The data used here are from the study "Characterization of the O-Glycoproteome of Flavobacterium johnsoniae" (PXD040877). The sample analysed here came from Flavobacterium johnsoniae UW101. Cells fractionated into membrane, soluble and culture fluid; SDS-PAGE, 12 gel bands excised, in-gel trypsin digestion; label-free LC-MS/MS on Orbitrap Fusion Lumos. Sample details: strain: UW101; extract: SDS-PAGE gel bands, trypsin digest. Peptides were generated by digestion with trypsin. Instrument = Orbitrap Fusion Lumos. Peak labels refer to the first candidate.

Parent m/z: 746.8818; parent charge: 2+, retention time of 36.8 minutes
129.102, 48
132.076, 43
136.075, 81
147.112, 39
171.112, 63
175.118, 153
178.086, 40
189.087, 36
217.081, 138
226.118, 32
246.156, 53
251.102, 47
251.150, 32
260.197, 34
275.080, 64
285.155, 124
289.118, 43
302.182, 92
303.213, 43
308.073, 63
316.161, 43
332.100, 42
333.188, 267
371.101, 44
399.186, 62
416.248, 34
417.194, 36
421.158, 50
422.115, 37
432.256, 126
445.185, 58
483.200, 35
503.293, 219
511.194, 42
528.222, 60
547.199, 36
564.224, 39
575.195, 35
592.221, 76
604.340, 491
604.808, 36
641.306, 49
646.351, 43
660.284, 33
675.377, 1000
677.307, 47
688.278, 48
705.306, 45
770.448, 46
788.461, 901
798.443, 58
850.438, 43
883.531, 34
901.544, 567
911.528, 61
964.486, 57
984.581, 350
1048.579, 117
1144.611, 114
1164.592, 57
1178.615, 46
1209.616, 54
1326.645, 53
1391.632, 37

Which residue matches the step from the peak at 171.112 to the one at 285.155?
The gap is 114.043, which matches asparagine (N), residue mass 114.043.

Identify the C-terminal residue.
R, arginine.

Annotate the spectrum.
175.118 (y(1)), 246.156 (y(2)), 333.188 (y(3)), 432.256 (y(4)), 503.293 (y(5)), 604.340 (y(6)), 675.377 (y(7)), 788.461 (y(8)), 901.544 (y(9)), 1048.579 (y(10)), 604.808 (y(11)²⁺), 171.112 (b(2)), 285.155 (b(3)), 445.185 (b(4)), 592.221 (b(5)), 705.306 (b(6)), 316.161 (y(3)-NH3), 770.448 (y(8)-H2O), 883.531 (y(9)-H2O), 984.581 (y(10)-CH4SO), 1144.611 (y(11)-CH4SO), 528.222 (b(5)-CH4SO), 575.195 (b(5)-NH3), 641.306 (b(6)-CH4SO), 688.278 (b(6)-NH3), 417.194 (a(4)), 564.224 (a(5)), 677.307 (a(6)), 275.080 (int. NC[Carbamidomethyl]), 308.073 (int. C[Carbamidomethyl]M[Oxidation]), 332.100 (int. GNC[Carbamidomethyl]), 421.158 (int. C[Carbamidomethyl]M[Oxidation]L), 422.115 (int. NC[Carbamidomethyl]M[Oxidation])

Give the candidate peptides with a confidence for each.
{"LGNC[Carbamidomethyl]M[Oxidation]LLATAVSAR": "99%"}